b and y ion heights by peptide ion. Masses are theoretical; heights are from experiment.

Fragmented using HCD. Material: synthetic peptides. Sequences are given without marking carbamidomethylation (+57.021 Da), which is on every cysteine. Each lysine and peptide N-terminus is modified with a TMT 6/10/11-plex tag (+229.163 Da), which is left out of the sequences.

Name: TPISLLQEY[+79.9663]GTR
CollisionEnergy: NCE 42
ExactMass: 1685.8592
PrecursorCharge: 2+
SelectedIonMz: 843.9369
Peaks
    175.12(50) <y_1>
    276.17(8) <y_2>
    331.22(100) <b_1>
    333.19(13) <y_3>
    541.35(17) <b_3>
    576.22(29) <y_4>
    628.39(33) <b_4>
    705.26(6) <y_5>
    741.47(23) <b_5>
    854.55(11) <b_6>
    946.40(14) <y_7>
    982.61(4) <b_7>
    1059.49(6) <y_8>
    1111.66(3) <b_8>
    1146.52(19) <y_9>
    1356.66(23) <y_11>

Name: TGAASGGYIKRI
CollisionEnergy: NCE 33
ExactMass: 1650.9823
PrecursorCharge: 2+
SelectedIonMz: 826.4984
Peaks
    288.20(7) <y_2>
    331.22(45) <b_1>
    388.24(19) <b_2>
    459.28(34) <b_3>
    518.33(7) <y_7(2+)>
    530.31(33) <b_4>
    597.36(7) <y_9(2+)>
    617.35(14) <b_5>
    645.46(9) <y_3>
    682.90(9) <b_10(2+)>
    731.39(9) <b_7>
    758.54(7) <y_4>
    760.95(100) <b_11(2+)>
    978.63(6) <y_6>
    1007.54(7) <b_9>
    1035.65(12) <y_7>
    1122.68(22) <y_8>
    1193.72(25) <y_9>
    1264.76(7) <y_10>
    1321.78(36) <y_11>

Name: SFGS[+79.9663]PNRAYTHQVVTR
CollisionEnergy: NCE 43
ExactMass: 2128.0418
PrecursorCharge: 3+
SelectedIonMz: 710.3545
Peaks
    175.12(100) <y_1>
    276.17(16) <y_2>
    317.20(40) <b_1>
    370.21(11) <y_6(2+)>
    375.24(19) <y_3>
    464.27(29) <b_2>
    474.30(20) <y_4>
    502.27(2) <y_8(2+)>
    521.29(33) <b_3>
    602.36(27) <y_5>
    615.84(10) <y_10(2+)>
    721.39(45) <y_12(2+)>
    739.42(31) <y_6>
    840.47(24) <y_7>
    1003.53(21) <y_8>
    1074.57(24) <y_9>

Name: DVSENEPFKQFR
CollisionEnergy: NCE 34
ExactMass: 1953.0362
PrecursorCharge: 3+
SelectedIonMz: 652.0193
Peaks
    175.12(27) <y_1>
    345.20(27) <b_1>
    444.27(9) <b_2>
    526.32(100) <y_6(2+)>
    531.30(9) <b_3>
    647.86(27) <y_8(2+)>
    660.34(27) <b_4>
    752.91(18) <b_9(2+)>
    755.90(9) <y_10(2+)>
    774.38(27) <b_5>
    805.43(18) <y_11(2+)>
    816.94(9) <b_10(2+)>
    890.47(18) <b_11(2+)>
    903.43(36) <b_6>

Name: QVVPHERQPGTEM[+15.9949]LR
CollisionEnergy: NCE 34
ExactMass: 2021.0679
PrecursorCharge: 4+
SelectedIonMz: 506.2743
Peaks
    175.12(5) <y_1>
    288.20(2) <y_2>
    358.23(44) <b_1>
    395.74(3) <b_5(2+)>
    401.90(4) <b_8(3+)>
    410.21(3) <y_7(2+)>
    435.24(3) <y_3>
    453.26(6) <b_10(3+)>
    457.23(10) <y_11(3+)>
    457.30(100) <b_2>
    460.26(1) <b_6(2+)>
    486.94(2) <b_11(3+)>
    489.58(29) <y_12(3+)>
    529.95(3) <b_12(3+)>
    538.31(3) <b_7(2+)>
    552.28(5) <y_9(2+)>
    556.37(36) <b_3>
    564.28(2) <y_4>
    578.96(1) <b_13(3+)>
    602.34(3) <b_8(2+)>
    616.81(13) <y_10(2+)>
    665.33(2) <y_5>
    679.38(1) <b_10(2+)>
    685.34(15) <y_11(2+)>
    722.35(1) <y_6>
    733.86(44) <y_12(2+)>
    819.40(1) <y_7>

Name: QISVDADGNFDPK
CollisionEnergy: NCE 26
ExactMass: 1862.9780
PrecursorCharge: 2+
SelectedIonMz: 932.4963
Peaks
    358.23(7) <b_1>
    376.28(2) <y_1>
    471.31(7) <b_2>
    473.33(100) <y_2>
    558.34(3) <b_3>
    588.36(2) <y_3>
    657.41(3) <b_4>
    772.44(11) <b_5>
    843.48(2) <b_6>
    906.49(8) <y_6>
    958.50(10) <b_7>
    1021.52(1) <y_7>
    1092.55(4) <y_8>
    1129.57(1) <b_9>
    1207.58(1) <y_9>
    1391.66(23) <b_11>
    1393.68(2) <y_11>

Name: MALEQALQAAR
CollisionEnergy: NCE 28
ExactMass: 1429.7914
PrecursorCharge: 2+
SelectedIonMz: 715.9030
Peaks
    175.12(67) <y_1>
    317.19(22) <y_3>
    361.21(78) <b_1>
    432.25(56) <b_2>
    545.33(44) <b_3>
    558.34(22) <y_5>
    629.37(22) <y_6>
    674.37(67) <b_4>
    757.43(78) <y_7>
    802.43(22) <b_5>
    873.47(44) <b_6>
    886.47(67) <y_8>
    986.55(44) <b_7>
    999.56(56) <y_9>
    1070.60(100) <y_10>
    1114.61(33) <b_8>
    1185.65(22) <b_9>
    1256.69(33) <b_10>

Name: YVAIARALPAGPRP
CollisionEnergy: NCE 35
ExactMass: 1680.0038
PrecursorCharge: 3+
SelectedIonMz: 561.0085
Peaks
    116.07(27) <y_1>
    272.17(5) <y_2>
    297.67(25) <y_6(2+)>
    369.22(6) <y_3>
    393.23(14) <b_1>
    426.25(10) <y_4>
    452.28(42) <b_6(2+)>
    487.80(11) <b_7(2+)>
    492.30(12) <b_2>
    497.28(12) <y_5>
    503.30(11) <y_10(2+)>
    544.34(36) <b_8(2+)>
    563.34(33) <b_3>
    592.87(6) <b_9(2+)>
    594.34(100) <y_6>
    628.39(27) <b_10(2+)>
    644.90(19) <y_13(2+)>
    656.90(75) <b_11(2+)>
    676.42(37) <b_4>
    705.43(7) <b_12(2+)>
    707.42(11) <y_7>
    747.46(14) <b_5>
    778.46(36) <y_8>

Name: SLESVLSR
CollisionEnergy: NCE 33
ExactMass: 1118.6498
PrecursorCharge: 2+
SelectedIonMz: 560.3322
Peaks
    175.12(100) <y_1>
    262.15(12) <y_2>
    317.20(31) <b_1>
    375.24(7) <y_3>
    430.29(14) <b_2>
    474.30(5) <y_4>
    559.33(43) <b_3>
    561.34(46) <y_5>
    646.36(43) <b_4>
    690.38(11) <y_6>
    745.43(57) <b_5>
    803.46(13) <y_7>
    858.51(29) <b_6>
    945.55(17) <b_7>

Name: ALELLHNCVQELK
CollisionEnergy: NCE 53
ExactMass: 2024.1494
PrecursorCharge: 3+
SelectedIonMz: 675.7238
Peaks
    301.21(37) <b_1>
    376.28(20) <y_1>
    414.29(31) <b_2>
    453.78(2) <b_6(2+)>
    489.36(10) <y_2>
    510.81(1) <b_7(2+)>
    543.33(100) <b_3>
    618.40(3) <y_3>
    656.42(42) <b_4>
    746.46(1) <y_4>
    769.50(13) <b_5>
    845.53(1) <y_5>

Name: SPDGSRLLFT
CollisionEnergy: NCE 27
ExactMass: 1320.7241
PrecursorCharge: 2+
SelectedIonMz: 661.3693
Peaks
    120.07(1) <y_1>
    267.13(11) <y_2>
    317.20(54) <b_1>
    415.22(23) <b_6(2+)>
    471.76(9) <b_7(2+)>
    503.27(2) <y_9(2+)>
    528.31(25) <b_8(2+)>
    529.28(87) <b_3>
    601.84(76) <b_9(2+)>
    793.46(100) <y_7>
    908.48(3) <y_8>
    1005.54(65) <y_9>
    1055.60(2) <b_8>